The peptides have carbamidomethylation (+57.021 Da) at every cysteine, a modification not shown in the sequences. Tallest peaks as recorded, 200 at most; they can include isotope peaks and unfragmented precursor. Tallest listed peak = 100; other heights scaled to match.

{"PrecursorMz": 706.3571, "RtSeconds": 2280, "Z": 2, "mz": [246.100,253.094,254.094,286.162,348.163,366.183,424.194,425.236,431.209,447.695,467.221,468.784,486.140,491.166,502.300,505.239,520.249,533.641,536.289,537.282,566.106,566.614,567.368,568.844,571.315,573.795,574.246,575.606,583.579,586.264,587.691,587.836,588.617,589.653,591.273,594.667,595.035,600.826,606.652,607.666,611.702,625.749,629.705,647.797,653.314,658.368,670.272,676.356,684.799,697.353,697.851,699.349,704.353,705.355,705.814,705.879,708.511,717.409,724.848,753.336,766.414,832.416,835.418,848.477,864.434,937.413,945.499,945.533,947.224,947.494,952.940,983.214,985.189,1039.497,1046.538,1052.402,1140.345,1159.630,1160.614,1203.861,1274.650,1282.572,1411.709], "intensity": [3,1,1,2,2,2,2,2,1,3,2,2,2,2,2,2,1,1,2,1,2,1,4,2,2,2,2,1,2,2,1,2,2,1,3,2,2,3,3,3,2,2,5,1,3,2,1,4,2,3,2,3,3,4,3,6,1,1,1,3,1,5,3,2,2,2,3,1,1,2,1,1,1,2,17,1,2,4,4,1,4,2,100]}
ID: HDITLQLSEAER
Match confidence: 0.99
Mods: none
Chemical formula: C59H98N18O22
Monoisotopic mass: 1410.7103 Da
Matched intensity: 54%
Backbone bonds with an ion: 7 of 11
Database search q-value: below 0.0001
Precursor neutral mass: 1410.700 Da
Order not fixed by the main ion series: S8-R12
Assigned peaks: b2 (253.094), b3-18 (348.163), b3 (366.183), b4 (467.221), y10-18^2 (571.315), y5-17 (574.246), y5 (591.273), precursor-18^2 (697.353), precursor-18^2+i (697.851), y6 (704.353), y7 (832.416), y8 (945.499), y9 (1046.538), y10 (1159.630), y11 (1274.650), precursor (1411.709)

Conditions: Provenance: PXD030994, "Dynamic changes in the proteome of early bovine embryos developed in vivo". Taxon: Bos taurus. Sample conditions: strain: Holstein (donor dams); material: pooled embryos; setting: developed in vivo; time: blastocyst. Peptides were produced with trypsin as the protease. What were the spectra measured on? timsTOF Pro.